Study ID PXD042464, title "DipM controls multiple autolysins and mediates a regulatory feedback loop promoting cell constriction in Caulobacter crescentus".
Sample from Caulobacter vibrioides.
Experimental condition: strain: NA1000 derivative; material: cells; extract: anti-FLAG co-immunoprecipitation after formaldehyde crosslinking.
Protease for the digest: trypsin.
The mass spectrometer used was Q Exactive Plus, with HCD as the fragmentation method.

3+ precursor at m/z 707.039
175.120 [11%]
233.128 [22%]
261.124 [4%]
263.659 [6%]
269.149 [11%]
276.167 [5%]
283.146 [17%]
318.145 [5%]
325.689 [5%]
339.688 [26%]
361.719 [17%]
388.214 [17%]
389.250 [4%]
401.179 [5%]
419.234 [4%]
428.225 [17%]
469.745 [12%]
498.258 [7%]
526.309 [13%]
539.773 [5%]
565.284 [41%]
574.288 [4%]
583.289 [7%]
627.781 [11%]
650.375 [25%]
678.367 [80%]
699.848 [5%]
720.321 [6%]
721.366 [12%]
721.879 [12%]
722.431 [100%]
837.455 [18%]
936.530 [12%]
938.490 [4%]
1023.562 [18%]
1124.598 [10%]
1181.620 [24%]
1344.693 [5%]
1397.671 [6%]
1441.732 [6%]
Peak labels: 175.12 is y1, 233.13 is int(PY-CO), 261.12 is int(PY), 263.66 is y4^2, 276.17 is y2, 283.15 is b5^2, 318.15 is int(PYG), 339.69 is b6^2, 361.72 is y6^2, 388.21 is b7^2, 389.25 is y3, 419.23 is y7^2, 428.23 is b4, 469.75 is b8^2, 498.26 is b9^2, 526.31 is y4, 539.77 is b10-H2O^2, 565.28 is b5, 583.29 is b11-H2O^2, 650.38 is a6, 678.37 is b6, 721.37 is y13^2, 722.43 is y6, 837.46 is y7, 936.53 is y8, 938.49 is b8, 1023.56 is y9, 1124.60 is y10, 1181.62 is y11, 1344.69 is y12, 1397.67 is b13, 1441.73 is y13
Candidate: VRGDHLPYGTSVDPVHITR - 99%
Modifications: none
Monoisotopic mass: 2118.0970 Da
Matched intensity: 91%
Bonds covered: 14 of 18
From protein: 2-isopropylmalate synthase (leuA, B8H607)
Residues: 260-278
Species: Caulobacter vibrioides
Order taken from the database: V1-D4, P14-V15